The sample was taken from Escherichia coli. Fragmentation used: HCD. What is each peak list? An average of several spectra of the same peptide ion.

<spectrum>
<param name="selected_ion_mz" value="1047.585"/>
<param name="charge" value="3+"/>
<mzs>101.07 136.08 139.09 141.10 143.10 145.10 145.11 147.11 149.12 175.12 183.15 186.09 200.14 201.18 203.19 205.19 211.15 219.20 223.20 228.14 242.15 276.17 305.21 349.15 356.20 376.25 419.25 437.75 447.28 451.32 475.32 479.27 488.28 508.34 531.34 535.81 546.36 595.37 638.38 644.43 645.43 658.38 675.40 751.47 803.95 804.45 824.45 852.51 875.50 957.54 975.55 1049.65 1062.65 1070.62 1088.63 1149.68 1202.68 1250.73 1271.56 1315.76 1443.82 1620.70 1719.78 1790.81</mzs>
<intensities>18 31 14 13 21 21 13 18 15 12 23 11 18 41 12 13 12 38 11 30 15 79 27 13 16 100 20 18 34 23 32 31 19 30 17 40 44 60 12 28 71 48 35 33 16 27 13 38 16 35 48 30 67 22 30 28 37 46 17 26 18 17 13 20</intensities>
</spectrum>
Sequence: [iTRAQ8plex]-AAVEQATINLQYANVTSPITGVSGK[iTRAQ8plex]
Confidence: very strong, 99%
Modified residues: an iTRAQ 8-plex tag on the N-terminus and an iTRAQ 8-plex tag on K25
Elemental formula: C124[13C]14H230N36[15N]2O44
Calculated mass: 3139.7339 Da
Share of listed intensity explained: 52%
Protein: Multidrug resistance protein MdtE (mdtE, P37636)
Organism: Escherichia coli
Order not fixed by the main ion series: A2-V3, Q5-T7, Y12-V15, P18-I19, G21-V22
Assignments: 451.32 (y1) | 508.34 (y2) | 595.37 (y3) | 751.47 (y5) | 852.51 (y6) | 1062.65 (y8) | 1149.68 (y9) | 1250.73 (y10) | 376.25 (b1) | 546.36 (b3) | 675.40 (b4) | 975.55 (b7) | 1088.63 (b8) | 1202.68 (b9) | 1315.76 (b10) | 1443.82 (b11) | 957.54 (b7-H2O) | 1070.62 (b8-H2O) | 183.15 (internal-PI-CO) | 186.09 (internal-AN) | 200.14 (internal-IN-CO) | 211.15 (internal-PI) | 228.14 (internal-IN) | 242.15 (internal-LQ) | 349.15 (internal-YAN) | 356.20 (internal-NLQ) | 101.07 (Imm-Q) | 136.08 (Imm-Y) | 305.21 (cleaved tag)